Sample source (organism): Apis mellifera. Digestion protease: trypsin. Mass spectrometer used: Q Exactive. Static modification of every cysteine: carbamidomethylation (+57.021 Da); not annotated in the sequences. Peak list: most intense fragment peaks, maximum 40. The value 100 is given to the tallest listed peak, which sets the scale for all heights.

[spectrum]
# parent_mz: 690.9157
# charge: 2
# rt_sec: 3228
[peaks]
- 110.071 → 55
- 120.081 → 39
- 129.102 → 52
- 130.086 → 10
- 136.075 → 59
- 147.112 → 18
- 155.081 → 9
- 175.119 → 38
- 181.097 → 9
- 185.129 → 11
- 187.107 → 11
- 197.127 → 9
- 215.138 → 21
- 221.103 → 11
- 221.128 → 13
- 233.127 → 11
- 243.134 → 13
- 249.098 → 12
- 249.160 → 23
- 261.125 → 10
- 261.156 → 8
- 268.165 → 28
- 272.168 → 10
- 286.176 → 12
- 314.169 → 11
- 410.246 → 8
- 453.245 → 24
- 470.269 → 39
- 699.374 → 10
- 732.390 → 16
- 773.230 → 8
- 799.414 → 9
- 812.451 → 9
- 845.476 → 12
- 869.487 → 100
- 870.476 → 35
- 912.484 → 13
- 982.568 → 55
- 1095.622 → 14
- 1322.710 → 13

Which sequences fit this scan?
{"LATLLGLTQPPTR": 0.99}

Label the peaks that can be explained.
175.119: y1, 185.129: b2, 268.165: b3-H2O, 286.176: b3, 453.245: y4-NH3, 470.269: y4, 699.374: y6, 812.451: y7, 869.487: y8, 982.568: y9